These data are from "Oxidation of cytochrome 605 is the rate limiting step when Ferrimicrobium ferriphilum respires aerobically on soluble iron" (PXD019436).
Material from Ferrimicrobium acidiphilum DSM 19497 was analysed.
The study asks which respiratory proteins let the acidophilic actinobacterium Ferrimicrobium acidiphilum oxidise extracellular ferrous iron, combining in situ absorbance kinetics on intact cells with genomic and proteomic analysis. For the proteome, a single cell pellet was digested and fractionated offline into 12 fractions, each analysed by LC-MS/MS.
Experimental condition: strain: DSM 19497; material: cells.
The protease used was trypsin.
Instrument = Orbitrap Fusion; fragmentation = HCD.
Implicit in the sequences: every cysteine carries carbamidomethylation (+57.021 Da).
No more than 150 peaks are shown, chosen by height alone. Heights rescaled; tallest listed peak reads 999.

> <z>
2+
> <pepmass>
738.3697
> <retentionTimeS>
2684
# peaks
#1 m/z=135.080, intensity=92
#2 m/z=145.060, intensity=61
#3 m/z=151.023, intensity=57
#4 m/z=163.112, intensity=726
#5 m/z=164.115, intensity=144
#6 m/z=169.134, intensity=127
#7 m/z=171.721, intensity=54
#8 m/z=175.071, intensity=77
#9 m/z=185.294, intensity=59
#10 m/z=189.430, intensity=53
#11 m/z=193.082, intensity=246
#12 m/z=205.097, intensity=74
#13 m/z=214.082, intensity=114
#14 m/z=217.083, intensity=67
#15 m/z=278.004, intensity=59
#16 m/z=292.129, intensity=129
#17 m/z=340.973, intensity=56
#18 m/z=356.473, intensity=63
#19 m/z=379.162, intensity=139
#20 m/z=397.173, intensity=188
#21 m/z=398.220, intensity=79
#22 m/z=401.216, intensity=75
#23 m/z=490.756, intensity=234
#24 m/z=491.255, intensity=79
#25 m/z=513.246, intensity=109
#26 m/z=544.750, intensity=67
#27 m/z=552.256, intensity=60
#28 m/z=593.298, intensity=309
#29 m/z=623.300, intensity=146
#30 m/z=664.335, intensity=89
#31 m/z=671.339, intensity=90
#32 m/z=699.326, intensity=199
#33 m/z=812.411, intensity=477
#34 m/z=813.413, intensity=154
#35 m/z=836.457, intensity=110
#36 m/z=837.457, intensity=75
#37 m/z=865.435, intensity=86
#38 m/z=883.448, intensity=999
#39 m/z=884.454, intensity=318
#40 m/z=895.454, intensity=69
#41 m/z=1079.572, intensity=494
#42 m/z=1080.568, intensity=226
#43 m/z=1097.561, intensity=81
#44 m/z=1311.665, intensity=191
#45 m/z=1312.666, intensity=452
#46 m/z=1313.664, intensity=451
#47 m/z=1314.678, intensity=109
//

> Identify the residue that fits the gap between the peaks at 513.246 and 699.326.
A difference of 186.080 is observed; it matches tryptophan (W), residue mass 186.079.

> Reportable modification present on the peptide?
The answer is no.

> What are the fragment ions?
m/z 883.448: b7
m/z 1079.572: b9
m/z 812.411: b6
m/z 884.454: b7 isotope
m/z 593.298: y6
m/z 193.082: y2
m/z 490.756: b8^2
m/z 1080.568: b9 isotope
m/z 699.326: b5
m/z 397.173: y4
m/z 813.413: b6 isotope
m/z 379.162: y4-H2O
m/z 292.129: internal-FGS
m/z 513.246: b4
m/z 664.335: y7
m/z 865.435: b7-H2O
m/z 398.220: b3
m/z 491.255: b8^2 isotope
m/z 175.071: y2-H2O
m/z 401.216: internal-PVFG
m/z 205.097: internal-FG
m/z 145.060: internal-GS
m/z 552.256: internal-LHDW

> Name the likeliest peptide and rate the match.
* FLHDWLAPVFGSS (0.99)

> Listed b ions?
b3, b4, b5, b6, b7, b8 and b9.